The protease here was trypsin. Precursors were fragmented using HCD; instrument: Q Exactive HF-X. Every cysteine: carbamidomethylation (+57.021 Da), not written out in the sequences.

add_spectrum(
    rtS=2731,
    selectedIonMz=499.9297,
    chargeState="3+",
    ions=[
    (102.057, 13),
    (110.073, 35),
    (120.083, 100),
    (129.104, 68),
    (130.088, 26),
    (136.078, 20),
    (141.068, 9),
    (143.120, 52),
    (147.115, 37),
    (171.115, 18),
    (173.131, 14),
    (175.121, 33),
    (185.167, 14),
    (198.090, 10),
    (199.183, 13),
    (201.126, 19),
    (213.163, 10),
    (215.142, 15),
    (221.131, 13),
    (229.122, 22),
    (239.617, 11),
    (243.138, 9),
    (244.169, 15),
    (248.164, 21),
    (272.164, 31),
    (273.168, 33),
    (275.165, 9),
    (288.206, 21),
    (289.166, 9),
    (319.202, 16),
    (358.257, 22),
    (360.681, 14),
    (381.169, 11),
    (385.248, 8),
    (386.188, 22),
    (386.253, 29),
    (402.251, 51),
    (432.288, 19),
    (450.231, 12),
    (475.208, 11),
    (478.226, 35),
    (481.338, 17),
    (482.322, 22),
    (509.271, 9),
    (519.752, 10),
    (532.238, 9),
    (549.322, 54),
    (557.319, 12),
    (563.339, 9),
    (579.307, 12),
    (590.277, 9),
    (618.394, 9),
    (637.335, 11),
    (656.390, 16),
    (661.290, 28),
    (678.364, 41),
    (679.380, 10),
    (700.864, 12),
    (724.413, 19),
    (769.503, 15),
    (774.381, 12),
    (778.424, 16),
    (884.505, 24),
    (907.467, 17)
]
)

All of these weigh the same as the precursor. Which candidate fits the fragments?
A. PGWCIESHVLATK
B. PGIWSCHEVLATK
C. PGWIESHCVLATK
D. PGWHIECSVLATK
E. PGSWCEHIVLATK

Option: D; peptide: PGWHIECSVLATK.

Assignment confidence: secure, 99%
Peak assignments:
m/z 102.06: imm E
m/z 110.07: imm H
m/z 129.10: y1-H2O
m/z 130.09: y1-NH3
m/z 147.12: y1
m/z 239.62: b4++
m/z 248.16: y2
m/z 319.20: y3
m/z 360.68: b6++
m/z 385.25: internal-VLAT
m/z 432.29: y4
m/z 450.23: a4
m/z 475.21: b8-H2O++
m/z 478.23: b4
m/z 579.31: y10++
m/z 618.39: y6
m/z 700.86: y12++
m/z 778.42: y7
m/z 907.47: y8